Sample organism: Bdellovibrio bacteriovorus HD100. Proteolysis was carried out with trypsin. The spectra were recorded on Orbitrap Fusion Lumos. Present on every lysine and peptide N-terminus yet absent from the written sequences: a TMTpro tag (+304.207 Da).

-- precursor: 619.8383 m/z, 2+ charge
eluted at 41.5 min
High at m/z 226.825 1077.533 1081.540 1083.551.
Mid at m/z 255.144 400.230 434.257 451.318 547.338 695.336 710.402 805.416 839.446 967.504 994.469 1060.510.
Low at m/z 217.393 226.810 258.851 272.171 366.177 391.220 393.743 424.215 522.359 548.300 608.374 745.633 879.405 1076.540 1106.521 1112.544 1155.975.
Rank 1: EIYEQPR - 99%
PTMs: only the fixed ones; Molecular formula: C49[13C]7H88N12[15N]2O17; Explained intensity: 23%; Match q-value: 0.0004; From protein: Glutamine--fructose-6-phosphate aminotransferase [isomerizing] (glmS, Q6MHW0); Taxon: Bdellovibrio bacteriovorus; Residues whose order the peaks leave open: P6-R7
Ions assigned: y2-NH3 255.144; y2 272.171; y3 400.230; b1 434.257; b2 547.338; b3 710.402; y6 805.416; b4 839.446; b5 967.504